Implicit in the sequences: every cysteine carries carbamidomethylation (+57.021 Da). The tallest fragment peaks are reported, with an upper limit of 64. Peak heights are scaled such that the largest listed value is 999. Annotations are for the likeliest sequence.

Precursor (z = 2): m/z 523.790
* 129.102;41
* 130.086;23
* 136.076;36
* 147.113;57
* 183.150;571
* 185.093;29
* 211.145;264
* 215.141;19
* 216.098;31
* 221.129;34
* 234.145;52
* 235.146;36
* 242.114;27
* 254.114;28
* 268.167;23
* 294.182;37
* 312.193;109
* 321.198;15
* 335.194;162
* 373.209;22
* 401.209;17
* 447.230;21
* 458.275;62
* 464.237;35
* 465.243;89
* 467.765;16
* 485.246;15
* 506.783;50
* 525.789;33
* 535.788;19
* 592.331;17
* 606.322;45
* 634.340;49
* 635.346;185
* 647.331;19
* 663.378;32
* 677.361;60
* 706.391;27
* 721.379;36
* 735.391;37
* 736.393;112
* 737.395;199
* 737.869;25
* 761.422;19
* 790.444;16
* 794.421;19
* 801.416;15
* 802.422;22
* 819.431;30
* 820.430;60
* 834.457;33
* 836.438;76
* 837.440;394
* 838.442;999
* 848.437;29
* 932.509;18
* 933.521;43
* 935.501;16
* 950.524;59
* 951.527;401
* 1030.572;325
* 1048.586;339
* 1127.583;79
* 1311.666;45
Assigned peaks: 129.102 -> y1-H2O; 130.086 -> y1-NH3; 147.113 -> y1; 183.150 -> a2; 211.145 -> b2; 234.145 -> y2; 294.182 -> b3-H2O; 312.193 -> b3; 335.194 -> y3; 373.209 -> int(LTTG); 464.237 -> y4; 634.340 -> y6; 735.391 -> y7; 836.438 -> y8
Possible identities:
1) PLTTGIETSK 0.99
Formula: C45H79N11O17
Calculated monoisotopic mass: 1045.5655 Da
Intensity explained: 26%
Backbone bonds with an ion: 7 of 9
Measured neutral mass: 1045.565 Da
Order not shown by the fragments: P1-L2, G5-I6

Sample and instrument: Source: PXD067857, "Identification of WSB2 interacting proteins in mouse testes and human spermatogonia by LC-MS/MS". Species listed for the study: Homo sapiens and Mus musculus. Experimental condition: material: spermatogonia cell line lysate; treatment: control IgG pull-down. Cleavage enzyme: trypsin. For these measurements the instrument was Orbitrap Fusion Lumos. The software merged each recognised isotope cluster into one peak at charge 1.